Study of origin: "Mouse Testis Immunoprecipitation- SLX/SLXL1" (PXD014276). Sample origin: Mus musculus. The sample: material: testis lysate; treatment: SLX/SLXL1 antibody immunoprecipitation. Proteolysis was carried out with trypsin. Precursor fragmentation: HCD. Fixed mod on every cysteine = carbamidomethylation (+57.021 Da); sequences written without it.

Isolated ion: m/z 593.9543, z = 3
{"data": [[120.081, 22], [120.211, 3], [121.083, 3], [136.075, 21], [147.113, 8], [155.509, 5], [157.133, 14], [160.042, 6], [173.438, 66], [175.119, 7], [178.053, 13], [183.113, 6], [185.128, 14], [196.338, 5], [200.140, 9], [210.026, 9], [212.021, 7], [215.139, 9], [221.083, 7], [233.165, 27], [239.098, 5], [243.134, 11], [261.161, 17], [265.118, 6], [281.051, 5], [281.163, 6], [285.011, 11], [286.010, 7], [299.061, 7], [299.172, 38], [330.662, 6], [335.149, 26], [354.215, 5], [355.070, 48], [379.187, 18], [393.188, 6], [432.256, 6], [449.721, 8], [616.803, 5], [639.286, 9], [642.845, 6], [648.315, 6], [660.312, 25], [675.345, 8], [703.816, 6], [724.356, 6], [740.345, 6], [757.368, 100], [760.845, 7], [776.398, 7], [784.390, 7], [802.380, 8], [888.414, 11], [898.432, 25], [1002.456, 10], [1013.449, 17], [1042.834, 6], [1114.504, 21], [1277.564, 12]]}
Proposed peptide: LFLEYTDSSYEEKR (near certain, 99%)
Elemental formula: C80H118N18O28; Error: +2.7 ppm; Bonds covered: 9 of 13; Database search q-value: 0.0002; Species: Mus musculus; Stretches of unproven order: L1-F2, Y10-E11, E12-K13
Explained peaks: imm(F) 120.081; imm(F) isotope 121.083; imm(Y) 136.075; y1 175.119; a2 233.165; b2 261.161; y3 432.256; y7²⁺ 449.721; y10²⁺ 639.286; y11²⁺ 703.816; y5 724.356; y7 898.432; y8 1013.449; y9 1114.504; y10 1277.564
Likely co-fragmented peptide: ALNMPPLDCR, 2+, precursor 593.79. Ions: b2 185.128; b3 299.172; y2 335.149; y5 660.312; y6 757.368; y7 888.414; y8 1002.456